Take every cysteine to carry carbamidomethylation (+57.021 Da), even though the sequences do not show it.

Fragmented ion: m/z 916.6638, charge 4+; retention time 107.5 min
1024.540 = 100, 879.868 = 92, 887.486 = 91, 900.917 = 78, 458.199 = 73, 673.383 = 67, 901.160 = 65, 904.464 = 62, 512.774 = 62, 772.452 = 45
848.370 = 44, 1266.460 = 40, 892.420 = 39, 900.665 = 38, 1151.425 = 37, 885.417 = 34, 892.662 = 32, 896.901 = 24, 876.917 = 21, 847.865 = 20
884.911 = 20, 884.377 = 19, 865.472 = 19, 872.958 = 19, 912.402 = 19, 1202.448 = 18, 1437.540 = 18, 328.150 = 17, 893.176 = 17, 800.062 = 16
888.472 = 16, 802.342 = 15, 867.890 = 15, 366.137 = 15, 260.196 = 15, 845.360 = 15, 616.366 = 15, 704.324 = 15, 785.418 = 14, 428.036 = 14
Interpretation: RGEDAGM[+15.9949]SSEDDGLPRS[+79.9663]PPEM[+15.9949]SLLHDVGPGTTIK (90%)
Formula: C147H240N43O60PS2 | Calculated mass: 3662.6230 Da | Error: +0.9 ppm | Cleavages seen: 11 of 33 | Observed mass: 3662.626 Da | Order not fixed by the main ion series: R1-D4, A5-D11, G13-R16, P18-L24, P29-T32, I33-K34
Fragment annotation: 260.196 [y2] | 458.199 [b4] | 512.774 [y10++] | 616.366 [y6] | 673.383 [y7] | 772.452 [y8] | 800.062 [y22+++] | 845.360 [b16++] | 879.868 [b17-H3PO4++] | 887.486 [y9] | 900.665 [parent-CH4SO++++] | 900.917 [parent-CH4SO++++ M+1] | 901.160 [parent-CH4SO++++ M+2] | 904.464 [y17++] | 912.402 [parent-NH3++++] | 1024.540 [y10] | 1151.425 [b11] | 1202.448 [b12-CH4SO] | 1266.460 [b12]

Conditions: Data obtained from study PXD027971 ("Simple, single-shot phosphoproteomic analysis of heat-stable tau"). Species listed for the study: Macaca mulatta and Rattus norvegicus. The study develops an antibody-free, single-shot LC-MS/MS method to profile phosphorylation across the whole heat-stable tau protein, first in young versus aged rat frontal cortex and then in rhesus macaque prefrontal cortex. Macaques of different ages, young (<18 years) and aged (>18 years), including an aged animal with known low tau phosphorylation, were analysed. Each sample was run as total lysate and after TiO2 phosphopeptide enrichment, using either DTT or TCEP reduction. Conditions of this sample: material: dorsolateral prefrontal cortex; time: 7 years of age; age group: young; extract: heat-stable fraction, TiO2 phosphopeptide enrichment. The digest was prepared with trypsin. Instrument: Q Exactive.